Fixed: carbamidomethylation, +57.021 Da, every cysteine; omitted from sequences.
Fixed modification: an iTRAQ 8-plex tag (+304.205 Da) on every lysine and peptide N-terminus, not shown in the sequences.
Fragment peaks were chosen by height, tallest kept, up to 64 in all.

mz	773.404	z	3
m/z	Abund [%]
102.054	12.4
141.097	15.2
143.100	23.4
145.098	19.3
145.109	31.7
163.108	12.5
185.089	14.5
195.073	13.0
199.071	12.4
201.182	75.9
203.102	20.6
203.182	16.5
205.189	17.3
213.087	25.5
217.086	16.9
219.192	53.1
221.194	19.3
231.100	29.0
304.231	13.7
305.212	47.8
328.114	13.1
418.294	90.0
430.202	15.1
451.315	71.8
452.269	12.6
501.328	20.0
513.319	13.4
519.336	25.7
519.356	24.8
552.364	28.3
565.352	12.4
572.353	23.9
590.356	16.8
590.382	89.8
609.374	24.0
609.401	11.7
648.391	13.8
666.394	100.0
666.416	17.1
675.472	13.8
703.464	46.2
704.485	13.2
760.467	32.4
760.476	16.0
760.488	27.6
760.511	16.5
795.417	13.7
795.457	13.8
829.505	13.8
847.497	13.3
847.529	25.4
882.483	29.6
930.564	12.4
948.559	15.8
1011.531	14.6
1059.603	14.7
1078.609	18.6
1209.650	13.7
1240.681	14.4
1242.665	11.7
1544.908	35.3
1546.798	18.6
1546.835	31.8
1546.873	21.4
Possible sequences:
  ITALGSTETEESEGGTK (very high)
Calculated monoisotopic mass: 2317.2110 Da
Matched intensity: 40%
Cleavages seen: 13 of 16
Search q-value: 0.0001
Residues whose order the peaks leave open: E8-E10
Annotation: y1+ (451.315); y2+ (552.364); y4+ (666.416); y5+ (795.457); y6+ (882.483); y7+ (1011.531); b1+ (418.294); b2+ (519.336); b3+ (590.382); b4+ (703.464); b5+ (760.488); b6+ (847.529); b7+ (948.559); y4-H2O+ (648.391); b2-H2O+ (501.328); b6-H2O+ (829.505); b7-H2O+ (930.564); b8-H2O+ (1059.603); a4+ (675.472); immonium E (102.054); whole tag (305.212)

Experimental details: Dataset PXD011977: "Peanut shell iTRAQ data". Sample species: Arachis hypogaea. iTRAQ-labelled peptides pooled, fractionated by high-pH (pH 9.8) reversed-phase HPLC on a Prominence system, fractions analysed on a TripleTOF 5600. Sample conditions: run type: fraction series; material: shell; extract: high-pH reversed-phase peptide fraction; itraq channels: mixed treatment conditions. Enzymatic digestion was performed using trypsin. Instrument: TripleTOF 5600.